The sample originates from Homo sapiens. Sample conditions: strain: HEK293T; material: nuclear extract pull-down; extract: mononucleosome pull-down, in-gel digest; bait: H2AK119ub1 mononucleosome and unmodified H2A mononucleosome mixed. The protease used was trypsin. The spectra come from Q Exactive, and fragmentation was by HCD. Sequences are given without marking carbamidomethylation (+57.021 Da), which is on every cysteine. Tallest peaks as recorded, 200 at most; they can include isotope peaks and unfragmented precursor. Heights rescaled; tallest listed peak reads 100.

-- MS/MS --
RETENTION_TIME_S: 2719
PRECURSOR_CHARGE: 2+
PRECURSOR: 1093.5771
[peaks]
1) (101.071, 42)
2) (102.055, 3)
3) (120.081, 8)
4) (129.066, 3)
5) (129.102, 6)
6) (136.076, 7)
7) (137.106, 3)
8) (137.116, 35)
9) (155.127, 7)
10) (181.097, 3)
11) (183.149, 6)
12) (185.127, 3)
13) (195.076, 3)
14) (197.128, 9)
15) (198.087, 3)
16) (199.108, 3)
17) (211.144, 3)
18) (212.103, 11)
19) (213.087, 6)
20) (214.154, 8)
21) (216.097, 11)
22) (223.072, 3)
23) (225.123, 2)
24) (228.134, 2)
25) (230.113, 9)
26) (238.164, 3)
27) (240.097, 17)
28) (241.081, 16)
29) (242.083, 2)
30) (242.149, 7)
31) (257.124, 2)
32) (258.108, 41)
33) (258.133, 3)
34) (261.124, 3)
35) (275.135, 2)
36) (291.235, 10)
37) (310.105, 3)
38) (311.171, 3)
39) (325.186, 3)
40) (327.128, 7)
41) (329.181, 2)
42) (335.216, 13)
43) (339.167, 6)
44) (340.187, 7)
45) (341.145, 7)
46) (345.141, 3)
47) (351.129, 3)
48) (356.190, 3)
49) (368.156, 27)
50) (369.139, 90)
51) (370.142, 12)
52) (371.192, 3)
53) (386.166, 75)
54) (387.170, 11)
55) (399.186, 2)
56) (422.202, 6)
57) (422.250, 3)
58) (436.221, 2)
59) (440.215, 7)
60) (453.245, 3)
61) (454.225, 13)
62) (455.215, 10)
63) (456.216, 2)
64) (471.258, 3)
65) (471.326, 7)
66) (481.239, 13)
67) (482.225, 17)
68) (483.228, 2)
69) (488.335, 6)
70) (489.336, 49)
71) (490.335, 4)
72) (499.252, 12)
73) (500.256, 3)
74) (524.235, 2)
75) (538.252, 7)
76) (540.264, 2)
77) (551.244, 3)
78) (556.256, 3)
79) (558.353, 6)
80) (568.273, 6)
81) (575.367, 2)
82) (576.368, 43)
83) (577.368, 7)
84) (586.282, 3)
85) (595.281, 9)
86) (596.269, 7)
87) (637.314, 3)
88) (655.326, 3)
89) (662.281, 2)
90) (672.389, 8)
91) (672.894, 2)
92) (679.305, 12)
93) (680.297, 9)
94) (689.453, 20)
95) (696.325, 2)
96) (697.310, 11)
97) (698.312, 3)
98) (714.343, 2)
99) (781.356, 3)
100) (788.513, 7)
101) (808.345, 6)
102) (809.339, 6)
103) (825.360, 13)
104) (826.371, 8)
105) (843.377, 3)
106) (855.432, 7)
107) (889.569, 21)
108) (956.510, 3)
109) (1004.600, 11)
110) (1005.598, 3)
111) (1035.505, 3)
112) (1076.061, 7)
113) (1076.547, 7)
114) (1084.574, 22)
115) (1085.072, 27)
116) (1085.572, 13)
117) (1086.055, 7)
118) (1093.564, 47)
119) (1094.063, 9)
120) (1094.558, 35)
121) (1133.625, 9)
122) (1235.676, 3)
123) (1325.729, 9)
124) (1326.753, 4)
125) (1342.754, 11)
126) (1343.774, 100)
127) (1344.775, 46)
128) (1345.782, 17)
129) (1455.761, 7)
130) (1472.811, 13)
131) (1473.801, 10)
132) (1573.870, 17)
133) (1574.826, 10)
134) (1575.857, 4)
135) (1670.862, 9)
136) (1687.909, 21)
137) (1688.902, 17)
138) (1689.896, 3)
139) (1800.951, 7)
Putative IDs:
#1 QEQINTEPLEDTVLSPTK[Label:13C(6)15N(2)]K[Label:13C(6)15N(2)] | 99%
PTMs: a heavy SILAC label on K18 and a heavy SILAC label on K19
Calculated mass: 2185.1449 Da
Explained intensity: 75%
Backbone bonds with an ion: 15 of 18
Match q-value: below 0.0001
Source protein: DNA-directed RNA polymerase I subunit RPA34 (POLR1G, O15446)
Precursor neutral mass: 2185.140 Da
Ions assigned:
101.071	a1
102.055	immonium E
137.116	y1-H2O
155.127	y1
181.097	internal PT-H2O
183.149	internal PL-CO
198.087	internal NT-H2O
199.108	internal PT
211.144	internal PL
214.154	internal QI-CO
216.097	internal NT
228.134	internal IN
230.113	a2
238.164	internal TK[Label:13C(6)15N(2)]
240.097	b2-H2O
241.081	b2-NH3
242.083	b2-NH3 M+1
242.149	internal QI
258.108	b2
291.235	y2
311.171	internal INT-H2O
327.128	internal NTE-H2O
329.181	internal INT
335.216	internal PTK[Label:13C(6)15N(2)]
340.187	internal EPL
345.141	internal NTE
356.190	internal QIN
368.156	b3-H2O
369.139	b3-NH3
370.142	b3-NH3 M+1
371.192	internal EQI
386.166	b3
387.170	b3 M+1
422.250	internal SPTK[Label:13C(6)15N(2)]
455.215	internal PLED
456.216	internal PLED M+1
471.258	a4
471.326	y4-H2O
481.239	b4-H2O
482.225	b4-NH3
483.228	b4-NH3 M+1
489.336	y4
490.335	y4 M+1
499.252	b4
500.256	b4 M+1
556.256	internal PLEDT
558.353	y5-H2O
576.368	y5
577.368	y5 M+1
595.281	b5-H2O
596.269	b5-NH3
655.326	internal PLEDTV
672.389	y12++
672.894	y12++ M+1
689.453	y6
696.325	b6-H2O
697.310	b6-NH3
698.312	b6-NH3 M+1
714.343	b6
788.513	y7
825.360	b7-H2O
826.371	b7-H2O M+1
843.377	b7
889.569	y8
956.510	y17-NH3++
1004.600	y9
1005.598	y9 M+1
1035.505	b9-H2O
1084.574	p-H2O++
1085.072	p-H2O++ M+1
1085.572	p-H2O++ M+2
1133.625	y10
1326.753	y12-NH3
1343.774	y12
1344.775	y12 M+1
1345.782	y12 M+2
1472.811	y13
1573.870	y14
1670.862	y15-NH3
1687.909	y15
1688.902	y15 M+1
1689.896	y15 M+2